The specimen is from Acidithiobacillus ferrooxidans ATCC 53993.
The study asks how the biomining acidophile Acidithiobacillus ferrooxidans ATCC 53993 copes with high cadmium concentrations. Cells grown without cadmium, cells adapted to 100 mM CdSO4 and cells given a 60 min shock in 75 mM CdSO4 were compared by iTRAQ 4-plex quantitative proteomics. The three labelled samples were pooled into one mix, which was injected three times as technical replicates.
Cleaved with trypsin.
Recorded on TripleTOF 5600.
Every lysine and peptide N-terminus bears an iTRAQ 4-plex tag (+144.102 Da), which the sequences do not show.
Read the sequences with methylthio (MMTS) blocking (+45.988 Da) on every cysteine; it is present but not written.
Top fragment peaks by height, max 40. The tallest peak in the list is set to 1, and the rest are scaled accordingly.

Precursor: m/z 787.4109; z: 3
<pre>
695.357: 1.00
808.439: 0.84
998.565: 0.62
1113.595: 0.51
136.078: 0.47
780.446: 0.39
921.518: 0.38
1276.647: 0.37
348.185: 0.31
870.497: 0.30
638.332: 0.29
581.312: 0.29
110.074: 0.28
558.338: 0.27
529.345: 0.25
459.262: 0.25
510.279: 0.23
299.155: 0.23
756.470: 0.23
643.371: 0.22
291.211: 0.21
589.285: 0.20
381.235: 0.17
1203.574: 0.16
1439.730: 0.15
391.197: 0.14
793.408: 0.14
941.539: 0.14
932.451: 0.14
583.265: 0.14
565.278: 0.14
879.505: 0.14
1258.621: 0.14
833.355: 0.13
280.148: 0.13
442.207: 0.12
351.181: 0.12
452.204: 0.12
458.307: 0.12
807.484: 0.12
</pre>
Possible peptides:
#1 VHEAGGLLYYDGANLNAILGR | secure
Molecular formula: C103[13C]3H166N29[15N]O31 | Bond coverage: 14 of 20 | Order not shown by the fragments: V1-H2, A13-N14, L15-N16, I18-R21
Ion assignments: 110.074 [imm(H)] | 136.078 [imm(Y)] | 348.185 [b6²⁺] | 381.235 [b2] | 458.307 [y4] | 510.279 [b3] | 529.345 [y5] | 581.312 [b4] | 638.332 [b5] | 695.357 [b6] | 756.470 [y7] | 780.446 [a7] | 808.439 [b7] | 921.518 [b8] | 941.539 [y9] | 998.565 [y10] | 1113.595 [y11] | 1276.647 [y12] | 1439.730 [y13]